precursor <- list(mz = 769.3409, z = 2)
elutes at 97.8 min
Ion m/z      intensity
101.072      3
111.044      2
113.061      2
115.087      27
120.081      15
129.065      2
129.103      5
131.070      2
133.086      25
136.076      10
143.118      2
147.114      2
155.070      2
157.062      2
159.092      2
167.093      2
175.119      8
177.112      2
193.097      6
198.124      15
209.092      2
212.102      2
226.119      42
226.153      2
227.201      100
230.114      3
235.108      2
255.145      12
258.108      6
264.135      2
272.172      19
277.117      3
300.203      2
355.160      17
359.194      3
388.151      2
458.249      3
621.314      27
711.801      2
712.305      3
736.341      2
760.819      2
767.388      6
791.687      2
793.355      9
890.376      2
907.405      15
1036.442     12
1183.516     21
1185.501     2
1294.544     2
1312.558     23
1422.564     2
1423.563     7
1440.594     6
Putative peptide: PQEFENGDYWPR
Probability correct: 99%
PTMs: none
Chemical formula: C70H92N18O22
Precursor mass error: +2.5 ppm
Protein match: Complement factor B (CFB, A0A8C0RS56)
Location: 136-147
Taxon: Canis lupus
Precursor neutral mass: 1536.667 Da
Order taken from the database: P1-Q2
Peak identities:
  101.072 Imm-Q
  120.081 Imm-F
  136.076 Imm-Y
  159.092 Imm-W
  175.119 y1
  198.124 a2
  209.092 b2-NH3
  226.119 b2
  230.114 internal QE-CO
  255.145 y2-NH3
  258.108 internal QE
  272.172 y2
  277.117 internal EF
  355.160 b3
  458.249 y3
  621.314 y4
  711.801 y11-H2O++
  712.305 y11-NH3++
  736.341 y5
  760.819 parent-NH3++
  793.355 y6
  890.376 y7-NH3
  907.405 y7
  1036.442 y8
  1183.516 y9
  1294.544 y10-H2O
  1312.558 y10

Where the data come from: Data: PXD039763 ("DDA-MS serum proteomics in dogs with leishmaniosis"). Sample species: Canis lupus familiaris. Sample conditions: material: serum; extract: SCX elution 100 mM NH4HCO3. The protease here was trypsin. Instrument used: Q Exactive.